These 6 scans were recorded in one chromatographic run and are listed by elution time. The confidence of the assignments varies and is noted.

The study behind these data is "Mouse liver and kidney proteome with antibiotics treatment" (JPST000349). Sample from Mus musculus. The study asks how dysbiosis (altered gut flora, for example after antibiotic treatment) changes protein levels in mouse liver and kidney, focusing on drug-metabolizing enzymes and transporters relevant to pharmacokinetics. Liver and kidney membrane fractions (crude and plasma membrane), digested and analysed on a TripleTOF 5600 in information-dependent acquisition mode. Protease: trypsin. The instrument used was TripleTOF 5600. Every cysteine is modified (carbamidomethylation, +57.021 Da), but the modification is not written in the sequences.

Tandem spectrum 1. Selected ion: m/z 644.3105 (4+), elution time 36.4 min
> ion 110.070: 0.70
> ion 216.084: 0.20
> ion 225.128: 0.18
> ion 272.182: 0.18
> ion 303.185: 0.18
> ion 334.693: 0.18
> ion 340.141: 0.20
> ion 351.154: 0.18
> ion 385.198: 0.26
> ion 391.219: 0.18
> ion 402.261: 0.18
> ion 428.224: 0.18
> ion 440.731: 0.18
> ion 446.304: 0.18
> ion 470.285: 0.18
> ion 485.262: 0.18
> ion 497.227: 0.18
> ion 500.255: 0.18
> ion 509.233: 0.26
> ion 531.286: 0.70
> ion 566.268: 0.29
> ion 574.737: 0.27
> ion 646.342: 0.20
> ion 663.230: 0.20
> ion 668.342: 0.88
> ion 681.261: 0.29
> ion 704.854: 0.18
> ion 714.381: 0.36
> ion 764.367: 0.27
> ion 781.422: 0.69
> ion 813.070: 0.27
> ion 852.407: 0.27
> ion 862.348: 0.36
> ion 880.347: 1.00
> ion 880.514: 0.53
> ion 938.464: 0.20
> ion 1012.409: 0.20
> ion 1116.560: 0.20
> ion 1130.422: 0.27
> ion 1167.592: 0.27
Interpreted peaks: y4 at 531.286 | y5 at 668.342 | y6 at 781.422 | y6(2+) at 391.219 | y7 at 880.514 | b6 at 681.261 | b8 at 880.347 | b10(2+) at 574.737 | y12-H2O(2+) at 704.854 | y16-H2O(2+) at 938.464 | b8-H2O at 862.348 | b10-H2O at 1130.422 | internal AHM at 340.141 | immonium H at 110.070
Rank 1: HPEMADQAHMPYTNAVIHEVQR
Match probability: 90%
Precursor mass error: +8.7 ppm
Bonds covered: 7 of 21
Precursor neutral mass: 2573.213 Da

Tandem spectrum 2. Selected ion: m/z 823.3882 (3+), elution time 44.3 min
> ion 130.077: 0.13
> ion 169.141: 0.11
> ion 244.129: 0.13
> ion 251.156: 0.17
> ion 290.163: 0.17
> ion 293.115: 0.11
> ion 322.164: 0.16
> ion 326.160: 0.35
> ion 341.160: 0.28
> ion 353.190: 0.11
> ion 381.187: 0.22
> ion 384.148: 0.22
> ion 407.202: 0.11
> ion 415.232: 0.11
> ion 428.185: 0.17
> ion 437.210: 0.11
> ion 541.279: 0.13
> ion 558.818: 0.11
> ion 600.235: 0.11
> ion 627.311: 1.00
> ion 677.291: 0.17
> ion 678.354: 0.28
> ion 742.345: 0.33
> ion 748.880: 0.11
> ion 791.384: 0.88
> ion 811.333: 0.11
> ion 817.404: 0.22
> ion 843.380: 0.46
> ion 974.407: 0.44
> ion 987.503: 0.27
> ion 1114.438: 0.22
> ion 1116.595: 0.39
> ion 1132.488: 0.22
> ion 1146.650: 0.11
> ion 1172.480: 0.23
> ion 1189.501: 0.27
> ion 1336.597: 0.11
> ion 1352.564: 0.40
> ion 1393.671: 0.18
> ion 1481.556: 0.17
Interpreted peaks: y4 at 415.232 | y6 at 627.311 | y7 at 742.345 | y8 at 843.380 | y9 at 974.407 | y11 at 1132.488 | y12 at 1189.501 | y13 at 1352.564 | b13 at 1393.671 | y12-NH3 at 1172.480 | internal PDGN at 384.148
Rank 1: HISPDQLPVEYGGTMTDPDGNPK
Match probability: 90%
Precursor mass error: +4.1 ppm
Bonds covered: 9 of 22
Precursor neutral mass: 2467.143 Da

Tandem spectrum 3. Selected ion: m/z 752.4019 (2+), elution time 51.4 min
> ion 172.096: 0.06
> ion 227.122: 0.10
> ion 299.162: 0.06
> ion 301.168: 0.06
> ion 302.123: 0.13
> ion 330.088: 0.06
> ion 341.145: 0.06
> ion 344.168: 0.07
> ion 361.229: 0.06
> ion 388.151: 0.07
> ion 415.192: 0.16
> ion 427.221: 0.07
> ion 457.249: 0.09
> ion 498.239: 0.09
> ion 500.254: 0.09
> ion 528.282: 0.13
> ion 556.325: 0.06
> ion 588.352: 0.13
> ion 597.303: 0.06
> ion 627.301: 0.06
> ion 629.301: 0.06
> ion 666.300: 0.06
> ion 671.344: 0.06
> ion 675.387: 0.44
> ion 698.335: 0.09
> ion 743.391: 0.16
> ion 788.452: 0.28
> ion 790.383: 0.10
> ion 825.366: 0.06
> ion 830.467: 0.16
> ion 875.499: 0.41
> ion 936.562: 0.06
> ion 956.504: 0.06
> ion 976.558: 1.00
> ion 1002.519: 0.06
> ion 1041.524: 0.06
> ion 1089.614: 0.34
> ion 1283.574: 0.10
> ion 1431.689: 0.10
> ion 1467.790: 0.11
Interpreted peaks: y3 at 361.229 | y6 at 588.352 | y7 at 675.387 | y8 at 788.452 | y9 at 875.499 | y10 at 976.558 | y11 at 1089.614 | b4 at 415.192 | b7-H2O at 698.335 | prec-H2O(2+) at 743.391
Rank 1: LDDALTSISAGVVSR
Match probability: 90%
Precursor mass error: -3.2 ppm
Bonds covered: 7 of 14
Precursor neutral mass: 1502.789 Da

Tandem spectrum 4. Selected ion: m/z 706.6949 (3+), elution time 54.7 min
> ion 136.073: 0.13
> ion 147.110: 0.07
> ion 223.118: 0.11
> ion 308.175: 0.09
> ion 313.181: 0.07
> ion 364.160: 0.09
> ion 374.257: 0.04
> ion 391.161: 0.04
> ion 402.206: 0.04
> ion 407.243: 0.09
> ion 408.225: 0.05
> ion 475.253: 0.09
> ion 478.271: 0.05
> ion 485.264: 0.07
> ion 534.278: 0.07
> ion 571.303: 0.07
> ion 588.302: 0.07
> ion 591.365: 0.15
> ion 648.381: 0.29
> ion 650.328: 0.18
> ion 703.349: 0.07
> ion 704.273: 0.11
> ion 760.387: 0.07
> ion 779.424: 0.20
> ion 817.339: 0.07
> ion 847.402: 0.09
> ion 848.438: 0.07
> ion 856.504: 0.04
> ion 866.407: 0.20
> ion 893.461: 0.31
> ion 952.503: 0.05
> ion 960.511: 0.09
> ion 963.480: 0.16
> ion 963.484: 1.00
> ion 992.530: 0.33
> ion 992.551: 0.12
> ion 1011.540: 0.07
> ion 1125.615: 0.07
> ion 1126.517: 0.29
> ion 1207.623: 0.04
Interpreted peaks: y1 at 147.110 | y8 at 963.480 | b3 at 308.175 | b4 at 407.243 | b6 at 591.365 | b7 at 648.381 | b8 at 779.424 | b9 at 893.461 | b10 at 992.530 | y4-H2O at 485.264 | y10-H2O at 1207.623 | y15-H2O(2+) at 847.402 | internal FEN at 391.161 | immonium Y at 136.073
Rank 1: GHIVLAGMNVYPSEFENIK
Match probability: 99%
Precursor mass error: +0.6 ppm
Bonds covered: 9 of 18
Precursor neutral mass: 2117.063 Da

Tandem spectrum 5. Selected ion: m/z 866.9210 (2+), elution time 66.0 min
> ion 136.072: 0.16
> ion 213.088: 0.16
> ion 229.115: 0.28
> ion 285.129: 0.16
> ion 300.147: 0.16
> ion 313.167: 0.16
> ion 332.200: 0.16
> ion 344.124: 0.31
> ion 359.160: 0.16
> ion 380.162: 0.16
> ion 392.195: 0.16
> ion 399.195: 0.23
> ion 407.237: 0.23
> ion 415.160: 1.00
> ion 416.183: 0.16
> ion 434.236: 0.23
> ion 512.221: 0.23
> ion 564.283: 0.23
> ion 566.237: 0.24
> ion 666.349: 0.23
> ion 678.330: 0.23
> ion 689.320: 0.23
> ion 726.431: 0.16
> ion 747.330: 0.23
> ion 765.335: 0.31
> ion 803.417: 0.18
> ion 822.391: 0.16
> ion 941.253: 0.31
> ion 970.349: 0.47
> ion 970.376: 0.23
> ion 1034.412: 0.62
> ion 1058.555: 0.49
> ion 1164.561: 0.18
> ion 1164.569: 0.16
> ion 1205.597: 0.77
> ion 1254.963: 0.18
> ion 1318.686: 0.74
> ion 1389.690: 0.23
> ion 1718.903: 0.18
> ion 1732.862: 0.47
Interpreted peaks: y3 at 407.237 | y6 at 666.349 | y11 at 1205.597 | y12 at 1318.686 | y13 at 1389.690 | b2 at 213.088 | b3 at 344.124 | b4 at 415.160 | b7 at 822.391 | internal AIF at 332.200
Rank 1: DPMAIFFTSGTTGYPK
Match probability: 90%
Precursor mass error: +5.6 ppm
Bonds covered: 7 of 15
Precursor neutral mass: 1731.827 Da

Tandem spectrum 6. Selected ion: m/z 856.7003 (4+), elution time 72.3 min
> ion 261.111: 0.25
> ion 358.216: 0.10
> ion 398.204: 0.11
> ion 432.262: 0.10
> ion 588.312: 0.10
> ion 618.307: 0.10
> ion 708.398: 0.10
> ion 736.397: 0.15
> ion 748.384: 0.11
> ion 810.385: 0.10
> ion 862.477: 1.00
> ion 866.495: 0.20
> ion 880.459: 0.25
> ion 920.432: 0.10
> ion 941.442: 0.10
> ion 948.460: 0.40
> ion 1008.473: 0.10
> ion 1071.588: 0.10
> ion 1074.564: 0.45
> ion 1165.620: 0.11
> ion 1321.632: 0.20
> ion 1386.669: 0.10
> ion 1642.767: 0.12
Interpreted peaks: y4 at 432.262 | y6 at 708.398 | y8 at 862.477 | y10 at 1074.564 | b9 at 880.459 | b13 at 1386.669 | y7-NH3 at 748.384
Rank 1: ALQDPNVAAFMVEPIQGEAGVIVPDPGYLTGVR
Match probability: 60%
Precursor neutral mass: 3422.772 Da